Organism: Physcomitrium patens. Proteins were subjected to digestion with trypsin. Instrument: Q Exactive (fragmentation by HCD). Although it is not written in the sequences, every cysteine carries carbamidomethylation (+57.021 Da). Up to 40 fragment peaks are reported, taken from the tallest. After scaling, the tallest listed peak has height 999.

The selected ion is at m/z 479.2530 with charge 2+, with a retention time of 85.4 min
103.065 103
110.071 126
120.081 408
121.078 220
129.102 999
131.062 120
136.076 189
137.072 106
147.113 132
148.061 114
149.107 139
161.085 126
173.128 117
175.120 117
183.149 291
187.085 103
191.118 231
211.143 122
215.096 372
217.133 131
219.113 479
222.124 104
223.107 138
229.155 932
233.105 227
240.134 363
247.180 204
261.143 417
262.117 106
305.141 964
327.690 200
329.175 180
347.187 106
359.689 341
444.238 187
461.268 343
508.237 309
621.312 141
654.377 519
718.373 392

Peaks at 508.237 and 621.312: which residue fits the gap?
The peaks are 113.075 apart, matching leucine or isoleucine (L/I) with residue mass 113.084.

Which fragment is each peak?
- 175.120: y1
- 508.237: y3
- 621.312: y4
- 718.373: y5
- 359.689: y5^2
- 240.134: b2
- 444.238: y3-CH4SO
- 654.377: y5-CH4SO
- 327.690: y5-CH4SO^2
- 222.124: b2-H2O
- 223.107: b2-NH3

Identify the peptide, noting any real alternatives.
(-17.03)-QKPIWM(+15.99)R [99%]

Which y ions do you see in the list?
y1, y3, y4 and y5.

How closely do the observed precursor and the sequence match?
The deviation from the calculated m/z of 479.2524 is +1.3 ppm.

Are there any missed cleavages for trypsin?
No.